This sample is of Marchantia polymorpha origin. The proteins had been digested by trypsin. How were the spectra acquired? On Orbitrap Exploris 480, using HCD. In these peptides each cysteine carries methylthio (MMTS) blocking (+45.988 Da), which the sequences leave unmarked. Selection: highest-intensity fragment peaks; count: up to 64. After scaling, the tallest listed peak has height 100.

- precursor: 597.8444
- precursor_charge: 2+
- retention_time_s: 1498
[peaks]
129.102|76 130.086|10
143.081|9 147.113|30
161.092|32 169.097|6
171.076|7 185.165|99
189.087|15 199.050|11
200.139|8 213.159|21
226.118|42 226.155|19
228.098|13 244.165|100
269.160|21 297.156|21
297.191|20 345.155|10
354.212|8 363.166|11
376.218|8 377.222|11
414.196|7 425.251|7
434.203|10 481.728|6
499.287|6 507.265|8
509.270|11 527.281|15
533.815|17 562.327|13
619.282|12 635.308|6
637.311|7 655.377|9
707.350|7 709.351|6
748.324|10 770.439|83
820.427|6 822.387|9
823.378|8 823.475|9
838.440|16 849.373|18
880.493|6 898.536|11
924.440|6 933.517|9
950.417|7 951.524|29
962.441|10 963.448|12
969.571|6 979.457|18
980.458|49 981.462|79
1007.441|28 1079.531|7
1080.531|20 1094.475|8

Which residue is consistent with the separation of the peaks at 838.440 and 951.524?
It works out to 113.084, which fits leucine or isoleucine (L/I) (residue mass 113.084).

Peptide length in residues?
12 amino acid residues.

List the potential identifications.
{"AGPAKPQSTLPK": 0.99}

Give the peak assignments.
129.10  y1-H2O
130.09  y1-NH3
147.11  y1
226.12  b3
226.16  y2-H2O
244.17  y2
269.16  a4
297.16  b4
297.19  int PAK
354.21  int KPQ
414.20  int PQST
425.25  b5
527.28  int PQSTL
533.82  y10++
562.33  y11++
655.38  y6-H2O
770.44  y7
820.43  b9-H2O
838.44  b9
898.54  y8
933.52  b10-H2O
951.52  b10
969.57  y9

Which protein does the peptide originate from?
Transducin/WD40 repeat-like superfamily protein (Mp_6g18150, A0AAF6BT99), residues 1497 to 1508 (shared; other genes: 1).

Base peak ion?
You are looking at y2 at m/z 244.165, which corresponds to the last 2 residues (PK), charge 1+.

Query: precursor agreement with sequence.
The calculated m/z is 597.8457, so the error is -2.2 ppm.